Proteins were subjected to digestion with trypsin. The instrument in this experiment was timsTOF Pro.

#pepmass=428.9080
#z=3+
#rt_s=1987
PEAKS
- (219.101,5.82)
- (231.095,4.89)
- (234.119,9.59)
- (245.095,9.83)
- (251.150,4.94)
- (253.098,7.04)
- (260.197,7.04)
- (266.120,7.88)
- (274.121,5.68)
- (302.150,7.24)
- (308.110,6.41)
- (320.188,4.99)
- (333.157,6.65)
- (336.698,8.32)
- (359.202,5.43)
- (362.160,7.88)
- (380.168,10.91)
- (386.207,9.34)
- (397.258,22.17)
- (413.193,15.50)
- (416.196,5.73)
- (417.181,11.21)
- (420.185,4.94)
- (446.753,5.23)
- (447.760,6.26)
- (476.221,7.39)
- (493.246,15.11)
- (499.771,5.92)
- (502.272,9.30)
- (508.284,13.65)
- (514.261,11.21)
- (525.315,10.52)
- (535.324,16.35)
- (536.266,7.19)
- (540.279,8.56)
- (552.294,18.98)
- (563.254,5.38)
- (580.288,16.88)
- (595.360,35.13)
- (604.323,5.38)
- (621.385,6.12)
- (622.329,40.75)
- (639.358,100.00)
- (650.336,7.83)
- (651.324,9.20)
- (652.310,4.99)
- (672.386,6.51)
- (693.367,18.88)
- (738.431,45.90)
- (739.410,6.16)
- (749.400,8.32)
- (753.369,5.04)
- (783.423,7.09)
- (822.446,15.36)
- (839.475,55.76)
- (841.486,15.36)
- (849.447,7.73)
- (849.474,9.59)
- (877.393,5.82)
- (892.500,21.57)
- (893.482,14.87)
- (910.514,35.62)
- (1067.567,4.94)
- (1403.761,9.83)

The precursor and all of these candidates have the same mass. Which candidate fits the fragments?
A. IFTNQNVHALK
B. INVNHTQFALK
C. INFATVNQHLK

C, namely INFATVNQHLK. Matched b and y ions stand at 1 for A, 1 for B and 8 for C.

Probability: 0.99
Fragment matches:
internal HL 251.150
y2 260.197
y5++ 320.188
internal NFA 333.157
internal NQH 380.168
internal ATVN 386.207
y3 397.258
y8-H2O++ 446.753
y4-NH3 508.284
y4 525.315
y5-NH3 622.329
y5 639.358
y6 738.431
y7-NH3 822.446
y7 839.475
y8-H2O 892.500
y8-NH3 893.482
y8 910.514